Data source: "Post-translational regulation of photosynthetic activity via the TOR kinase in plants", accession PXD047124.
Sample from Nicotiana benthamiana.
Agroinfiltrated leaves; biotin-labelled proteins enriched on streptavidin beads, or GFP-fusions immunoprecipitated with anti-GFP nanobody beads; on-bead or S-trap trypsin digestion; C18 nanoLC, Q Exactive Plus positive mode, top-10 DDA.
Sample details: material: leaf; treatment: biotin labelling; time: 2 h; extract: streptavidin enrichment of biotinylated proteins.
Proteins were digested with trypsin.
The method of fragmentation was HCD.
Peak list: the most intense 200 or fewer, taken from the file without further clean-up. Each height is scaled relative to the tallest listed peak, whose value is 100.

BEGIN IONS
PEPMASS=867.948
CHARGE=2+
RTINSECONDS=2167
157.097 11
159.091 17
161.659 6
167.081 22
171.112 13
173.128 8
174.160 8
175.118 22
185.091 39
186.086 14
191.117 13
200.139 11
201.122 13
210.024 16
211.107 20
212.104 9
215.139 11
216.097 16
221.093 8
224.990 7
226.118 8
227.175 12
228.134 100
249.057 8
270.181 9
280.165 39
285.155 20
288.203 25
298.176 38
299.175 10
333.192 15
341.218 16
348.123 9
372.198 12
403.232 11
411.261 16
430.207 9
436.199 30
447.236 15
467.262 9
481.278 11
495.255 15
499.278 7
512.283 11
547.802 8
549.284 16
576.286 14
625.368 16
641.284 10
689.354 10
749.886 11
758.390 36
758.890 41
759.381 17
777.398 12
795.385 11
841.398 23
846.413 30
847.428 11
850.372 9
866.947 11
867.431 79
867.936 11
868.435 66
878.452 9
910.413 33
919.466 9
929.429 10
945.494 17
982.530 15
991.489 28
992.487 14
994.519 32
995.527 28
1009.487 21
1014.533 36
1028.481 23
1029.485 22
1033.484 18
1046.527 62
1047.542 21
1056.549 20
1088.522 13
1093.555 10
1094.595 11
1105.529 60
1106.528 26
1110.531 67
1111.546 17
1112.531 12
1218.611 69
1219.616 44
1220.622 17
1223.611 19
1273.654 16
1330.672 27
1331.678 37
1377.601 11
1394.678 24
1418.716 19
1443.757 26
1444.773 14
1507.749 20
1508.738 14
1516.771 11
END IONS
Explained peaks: 175.12 y1 | 200.14 a2 | 211.11 b2-NH3 | 228.13 b2 | 270.18 VLG internal | 285.16 LGN internal | 341.22 b3 | 372.20 y4-CH4SO | 436.20 y4 | 495.26 b5-NH3 | 512.28 b5 | 549.28 y5 | 625.37 b6 | 795.39 y7 | 846.41 y8-CH4SO | 910.41 y8 | 1009.49 y9 | 1046.53 y10-CH4SO | 1110.53 y10 | 1223.61 y11 | 1273.65 y12-CH4SO | 1330.67 y13-CH4SO | 1331.68 y13-CH4SO 13C | 1394.68 y13 | 1443.76 y14-CH4SO | 1507.75 y14
Suggested sequence: VQLGNITVDM[Oxidation]VLGGM[Oxidation]R
Certainty: 0.99
Alternative assignments: none
Mods: oxidation on M10 and oxidation on M15
Monoisotopic mass: 1733.8804 Da
Matched intensity: 32%
Backbone bonds with an ion: 10 of 15
Measured neutral mass: 1733.881 Da
Order taken from the database: V1-Q2, G4-N5, M10-V11, G13-M15